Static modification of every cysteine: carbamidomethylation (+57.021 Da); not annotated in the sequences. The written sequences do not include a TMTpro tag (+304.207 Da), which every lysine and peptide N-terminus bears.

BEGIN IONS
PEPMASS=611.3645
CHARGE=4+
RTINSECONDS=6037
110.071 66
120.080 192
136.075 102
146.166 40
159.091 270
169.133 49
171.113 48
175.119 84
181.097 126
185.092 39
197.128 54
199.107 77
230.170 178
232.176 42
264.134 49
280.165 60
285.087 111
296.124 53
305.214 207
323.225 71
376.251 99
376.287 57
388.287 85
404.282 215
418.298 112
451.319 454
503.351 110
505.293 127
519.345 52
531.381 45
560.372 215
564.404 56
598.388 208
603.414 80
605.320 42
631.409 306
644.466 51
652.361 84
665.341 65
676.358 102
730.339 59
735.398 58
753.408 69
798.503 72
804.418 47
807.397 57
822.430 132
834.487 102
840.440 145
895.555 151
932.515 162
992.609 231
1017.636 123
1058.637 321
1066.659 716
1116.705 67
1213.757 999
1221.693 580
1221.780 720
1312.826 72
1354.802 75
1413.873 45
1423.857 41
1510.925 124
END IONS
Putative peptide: VVGAWDPTVPVAEIKPR
Assignment confidence: 99%
Error: -0.1 ppm | Matched intensity: 32% | Cleavages seen: 11 of 16 | From protein: Glutathione peroxidase 7 (Gpx7, Q99LJ6) | Residues: 154-170 | Observed mass: 2441.429 Da
Peaks accounted for:
175.119  y1
1017.636  y6
1116.705  y7
1213.757  y8
1312.826  y9
1413.873  y10
1510.925  y11
404.282  b1
503.351  b2
560.372  b3
631.409  b4
932.515  b6
376.287  a1
603.414  a4
159.091  imm(W)
305.214  whole tag

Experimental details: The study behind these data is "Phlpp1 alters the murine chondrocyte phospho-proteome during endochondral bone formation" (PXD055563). Sample species: Mus musculus. Conditions of this sample: material: chondrocytes; extract: total protein (unenriched); fraction: 02. The proteins had been digested by trypsin. Note that the instrument was Orbitrap Fusion Lumos.